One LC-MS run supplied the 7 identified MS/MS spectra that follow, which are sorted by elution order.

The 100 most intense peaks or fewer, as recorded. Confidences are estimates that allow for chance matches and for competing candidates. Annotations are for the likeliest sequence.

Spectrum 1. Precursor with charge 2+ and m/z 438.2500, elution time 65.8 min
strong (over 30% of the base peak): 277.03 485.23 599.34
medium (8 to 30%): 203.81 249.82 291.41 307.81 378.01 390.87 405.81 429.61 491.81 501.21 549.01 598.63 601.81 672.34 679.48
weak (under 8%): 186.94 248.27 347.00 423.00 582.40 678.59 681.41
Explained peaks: y5 485.23, y6 599.34, b2 277.03, b6 672.34, y2-NH3 186.94, y6-NH3 582.40
Rank 1: IYNPLAGK
Confidence: 98%
Mods: none | Error: -6.6 ppm | Matched intensity: 50% | Cleavages seen: 3 of 7 | Taxon: Desulfococcus multivorans

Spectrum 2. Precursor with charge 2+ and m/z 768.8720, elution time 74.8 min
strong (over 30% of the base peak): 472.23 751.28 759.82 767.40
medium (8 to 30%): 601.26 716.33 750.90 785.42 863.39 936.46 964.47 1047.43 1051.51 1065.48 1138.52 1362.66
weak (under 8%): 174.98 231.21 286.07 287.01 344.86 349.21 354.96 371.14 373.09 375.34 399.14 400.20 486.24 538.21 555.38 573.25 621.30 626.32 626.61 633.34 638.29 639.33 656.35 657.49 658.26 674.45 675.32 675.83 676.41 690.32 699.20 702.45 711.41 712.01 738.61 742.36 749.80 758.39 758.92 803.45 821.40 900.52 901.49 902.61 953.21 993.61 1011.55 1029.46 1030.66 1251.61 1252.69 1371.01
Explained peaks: y1 174.98, y4 472.23, y5 601.26, y6 716.33, y7 863.39, y8 964.47, y9 1051.51, y10 1138.52, y11++ 626.32, y12++ 675.83, b4 399.14, b5 486.24, b6 573.25, b7 674.45, b8 821.40, b9 936.46, b10 1065.48, b13 1362.66, y6-NH3 699.20, b6-H2O 555.38, b7-H2O 656.35, b8-H2O 803.45, b10-H2O 1047.43, a4 371.14, parent-H2O++ 759.82, b4 iso1 400.20, b7-H2O iso1 657.49, b7 iso1 675.32
Rank 1: GEVISSTFDEPAER
Confidence: 99%
Mods: none | Error: +12.4 ppm | Matched intensity: 57% | Cleavages seen: 10 of 13 | Taxon: Desulfococcus multivorans

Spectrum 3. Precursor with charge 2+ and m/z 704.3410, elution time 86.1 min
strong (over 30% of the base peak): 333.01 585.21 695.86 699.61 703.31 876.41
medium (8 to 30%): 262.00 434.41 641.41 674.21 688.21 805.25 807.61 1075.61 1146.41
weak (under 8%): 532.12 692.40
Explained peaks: y2 262.00, y3 333.01, y4 434.41, y6 692.40, y7 805.25, y8 876.41, b5 532.12, b10 1075.61, b11 1146.41, y6-H2O 674.21, b6-H2O 585.21, a7 688.21
Rank 1: GMDDLALEETASR
Confidence: 99%
Mods: none | Error: +23.2 ppm | Matched intensity: 60% | Cleavages seen: 6 of 12 | Taxon: Desulfococcus multivorans

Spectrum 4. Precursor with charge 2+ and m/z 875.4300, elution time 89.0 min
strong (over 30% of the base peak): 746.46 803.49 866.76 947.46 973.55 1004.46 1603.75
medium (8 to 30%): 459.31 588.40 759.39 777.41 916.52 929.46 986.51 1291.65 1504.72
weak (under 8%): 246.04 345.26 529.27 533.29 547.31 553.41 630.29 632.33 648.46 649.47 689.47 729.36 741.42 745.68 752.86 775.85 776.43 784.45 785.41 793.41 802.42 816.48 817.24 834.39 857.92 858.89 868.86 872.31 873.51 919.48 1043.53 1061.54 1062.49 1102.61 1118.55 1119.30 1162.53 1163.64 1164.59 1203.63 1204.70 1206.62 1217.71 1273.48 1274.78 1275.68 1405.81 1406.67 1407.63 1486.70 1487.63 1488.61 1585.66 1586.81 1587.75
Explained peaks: y3 345.26, y4 459.31, y5 588.40, y6 689.47, y7 746.46, y8 803.49, y9 916.52, y10 973.55, y11 1102.61, y12 1203.63, y13 1274.78, b6 547.31, b8 777.41, b9 834.39, b10 947.46, b11 1004.46, b12 1061.54, b13 1162.53, b14 1291.65, b15 1405.81, b16 1504.72, b17 1603.75, b6-H2O 529.27, b7-H2O 630.29, b8-H2O 759.39, b10-H2O 929.46, b11-H2O 986.51, b12-H2O 1043.53, b14-H2O 1273.48, b16-H2O 1486.70, parent-H2O++ 866.76, b12 iso1 1062.49, b13 iso1 1163.64, y12 iso1 1204.70, b15 iso1 1406.67
Rank 1: AGAFEATEGIGGTENVVK
Confidence: 99%
Mods: none | Error: -7.2 ppm | Matched intensity: 88% | Cleavages seen: 13 of 17 | Taxon: Desulfococcus multivorans

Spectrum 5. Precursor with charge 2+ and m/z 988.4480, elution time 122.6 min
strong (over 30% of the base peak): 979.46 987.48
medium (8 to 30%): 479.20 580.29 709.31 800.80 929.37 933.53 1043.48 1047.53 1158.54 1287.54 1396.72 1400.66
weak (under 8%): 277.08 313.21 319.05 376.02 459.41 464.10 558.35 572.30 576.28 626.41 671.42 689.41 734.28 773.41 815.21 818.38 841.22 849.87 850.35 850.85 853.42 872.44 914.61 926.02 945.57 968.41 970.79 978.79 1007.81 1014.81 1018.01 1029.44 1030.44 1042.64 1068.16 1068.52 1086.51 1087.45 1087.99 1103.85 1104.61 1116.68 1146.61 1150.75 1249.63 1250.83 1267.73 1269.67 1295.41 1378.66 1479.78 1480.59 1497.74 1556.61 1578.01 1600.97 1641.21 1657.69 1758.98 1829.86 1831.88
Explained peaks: y3 319.05, y4 479.20, y5 580.29, y6 709.31, y7 872.44, y8 929.37, y9 1043.48, y10 1158.54, y11 1287.54, y12 1400.66, y14++ 800.80, y15++ 850.35, b5 576.28, b6 689.41, b7 818.38, b8 933.53, b9 1047.53, b10 1104.61, b11 1267.73, b12 1396.72, b13 1497.74, b14 1657.69, b16 1829.86, b6-H2O 671.42, b9-NH3 1030.44, b12-H2O 1378.66, parent-H2O++ 979.46
Rank 1: YLVSLLEDNGYETC(cam)TAK
Confidence: 99%
Mods: carbamidomethylation on C14 | Error: -21.8 ppm | Matched intensity: 75% | Cleavages seen: 13 of 16 | Taxon: Desulfococcus multivorans

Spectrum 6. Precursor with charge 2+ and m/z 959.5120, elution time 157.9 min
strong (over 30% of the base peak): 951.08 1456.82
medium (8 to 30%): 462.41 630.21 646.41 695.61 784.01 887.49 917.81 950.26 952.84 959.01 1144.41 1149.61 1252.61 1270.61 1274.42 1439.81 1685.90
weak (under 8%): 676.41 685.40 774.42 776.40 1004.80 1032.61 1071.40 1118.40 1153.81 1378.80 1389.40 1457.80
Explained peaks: y4 462.41, y6 646.41, y7 774.42, y8 887.49, b6 630.21, b11 1144.41, b14 1456.82, y12-H2O 1270.61, y13-H2O++ 685.40, b14-NH3 1439.81, parent-H2O++ 950.26, b14 iso1 1457.80
Rank 1: GVNFIVANTDLQALDLSK
Confidence: 90%
Mods: none | Error: -5.9 ppm | Matched intensity: 39% | Cleavages seen: 5 of 17 | Taxon: Desulfococcus multivorans

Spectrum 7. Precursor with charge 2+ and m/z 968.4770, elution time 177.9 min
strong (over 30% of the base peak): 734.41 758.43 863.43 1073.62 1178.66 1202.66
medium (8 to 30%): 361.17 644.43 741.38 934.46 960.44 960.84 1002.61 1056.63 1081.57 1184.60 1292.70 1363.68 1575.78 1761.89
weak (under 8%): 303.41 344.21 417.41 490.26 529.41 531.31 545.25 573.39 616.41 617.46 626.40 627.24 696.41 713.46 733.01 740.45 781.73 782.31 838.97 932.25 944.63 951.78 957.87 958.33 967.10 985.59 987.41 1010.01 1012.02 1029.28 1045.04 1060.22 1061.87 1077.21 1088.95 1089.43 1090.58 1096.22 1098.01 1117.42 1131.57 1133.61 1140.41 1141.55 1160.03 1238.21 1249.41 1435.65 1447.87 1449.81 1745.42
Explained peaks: y2 361.17, y3 490.26, y5 734.41, y6 863.43, y7 934.46, y8 1081.57, y9 1178.66, y10 1292.70, y11 1363.68, b6 573.39, b7 644.43, b8 758.43, b10 1002.61, b11 1073.62, b12 1202.66, b15 1575.78, b16 1761.89, b8-H2O 740.45, b8-NH3 741.38, b11-NH3 1056.63, b12-H2O 1184.60, parent-NH3++ 960.44
Rank 1: IFIGAAANPFAEPFEWR
Confidence: 99%
Mods: none | Error: -14.7 ppm | Matched intensity: 83% | Cleavages seen: 10 of 16 | Taxon: Desulfococcus multivorans

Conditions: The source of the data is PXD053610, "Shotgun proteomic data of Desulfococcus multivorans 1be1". Sample source (organism): Desulfococcus multivorans DSM 2059. Sample details: strain: 1be1 (DSM 2059); material: cells; extract: whole-cell lysate, tryptic digest (soluble proteins, shotgun). Digestion enzyme: trypsin. The spectra were recorded on Bruker Daltonics amaZon series. Low-resolution MS/MS; allow 0.5 m/z on fragment masses.